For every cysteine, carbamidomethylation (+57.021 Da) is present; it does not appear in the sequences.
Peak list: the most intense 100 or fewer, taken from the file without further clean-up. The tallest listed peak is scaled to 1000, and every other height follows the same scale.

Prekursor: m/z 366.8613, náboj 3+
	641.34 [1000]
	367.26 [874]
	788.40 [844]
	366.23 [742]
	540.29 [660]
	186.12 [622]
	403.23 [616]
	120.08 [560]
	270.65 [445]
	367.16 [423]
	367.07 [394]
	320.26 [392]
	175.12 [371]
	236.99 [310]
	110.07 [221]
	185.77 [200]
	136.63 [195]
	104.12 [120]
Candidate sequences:
* PNVFTHVER - firm, 99%
Chemical formula: C49H75N15O14
Calculated monoisotopic mass: 1097.5618 Da
Error: +0.3 ppm
Cleavages seen: 5 of 8
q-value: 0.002
Precursor neutral mass: 1097.562 Da
Order not shown by the fragments: P1-V3, V7-E8
Matched peaks: y5 641.34 | y6 788.40 | y4 540.29 | y3 403.23 | Imm-F 120.08 | y4^2 270.65 | y1 175.12 | Imm-H 110.07

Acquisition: This one is from Drosophila melanogaster. Experimental condition: strain: S2 cells; material: nuclear extract; extract: immunoprecipitation eluate. Protease for the digest: trypsin. Which instrument? Orbitrap Fusion Lumos.